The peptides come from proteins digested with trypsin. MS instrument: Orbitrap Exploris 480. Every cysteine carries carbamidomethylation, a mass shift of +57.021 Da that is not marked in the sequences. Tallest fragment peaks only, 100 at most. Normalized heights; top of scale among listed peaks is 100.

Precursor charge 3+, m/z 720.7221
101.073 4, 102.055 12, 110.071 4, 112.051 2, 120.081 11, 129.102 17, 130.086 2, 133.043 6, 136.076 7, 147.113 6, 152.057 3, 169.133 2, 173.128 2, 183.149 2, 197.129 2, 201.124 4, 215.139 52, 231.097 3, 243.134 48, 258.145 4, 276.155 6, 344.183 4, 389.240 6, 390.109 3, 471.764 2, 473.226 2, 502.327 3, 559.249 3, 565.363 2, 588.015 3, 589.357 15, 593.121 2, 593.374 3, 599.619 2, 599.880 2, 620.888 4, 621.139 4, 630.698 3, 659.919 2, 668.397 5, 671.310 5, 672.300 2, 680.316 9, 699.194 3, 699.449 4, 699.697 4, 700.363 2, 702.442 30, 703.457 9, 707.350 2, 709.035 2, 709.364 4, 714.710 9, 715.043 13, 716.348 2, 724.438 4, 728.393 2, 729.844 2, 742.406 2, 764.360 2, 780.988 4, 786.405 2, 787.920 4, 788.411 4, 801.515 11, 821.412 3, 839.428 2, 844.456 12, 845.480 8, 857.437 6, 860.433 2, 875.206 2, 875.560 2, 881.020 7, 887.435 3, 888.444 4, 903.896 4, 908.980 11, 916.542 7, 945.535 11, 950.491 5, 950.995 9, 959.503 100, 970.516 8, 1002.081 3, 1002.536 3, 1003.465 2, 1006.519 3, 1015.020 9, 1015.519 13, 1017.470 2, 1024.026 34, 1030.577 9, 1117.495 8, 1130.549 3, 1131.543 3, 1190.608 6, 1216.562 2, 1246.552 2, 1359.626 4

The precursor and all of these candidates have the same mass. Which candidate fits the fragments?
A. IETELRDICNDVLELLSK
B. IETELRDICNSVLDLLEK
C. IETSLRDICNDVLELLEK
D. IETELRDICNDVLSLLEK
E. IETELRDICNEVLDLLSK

D: IETELRDICNDVLSLLEK.

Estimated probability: 0.90
Assignments:
| m/z | ion |
|---|---|
| 147.113 | y1 |
| 276.155 | y2 |
| 389.240 | y3 |
| 502.327 | y4 |
| 589.357 | y5 |
| 702.442 | y6 |
| 801.515 | y7 |
| 916.542 | y8 |
| 1030.577 | y9 |
| 1190.608 | y10 |
| 787.920 | y13++ |
| 844.456 | y14++ |
| 908.980 | y15++ |
| 959.503 | y16++ |
| 1024.026 | y17++ |
| 243.134 | b2 |
| 344.183 | b3 |
| 473.226 | b4 |
| 742.406 | b6 |
| 857.437 | b7 |
| 970.516 | b8 |
| 1130.549 | b9 |
| 1359.626 | b11 |
| 680.316 | b11++ |
| 729.844 | b12++ |
| 129.102 | y1-H2O |
| 130.086 | y1-NH3 |
| 258.145 | y2-H2O |
| 950.491 | y16-H2O++ |
| 950.995 | y16-NH3++ |
| 1015.020 | y17-H2O++ |
| 1015.519 | y17-NH3++ |
| 839.428 | b7-H2O |
| 671.310 | b11-H2O++ |
| 215.139 | a2 |
| 714.710 | prec-H2O+++ |
| 715.043 | prec-NH3+++ |
| 173.128 | internal LS-CO |
| 201.124 | internal LS |
| 231.097 | internal ET |
| 390.109 | internal CND |
| 102.055 | E immonium |
| 133.043 | C(cam) immonium |
| 1131.543 | b9 M+1 |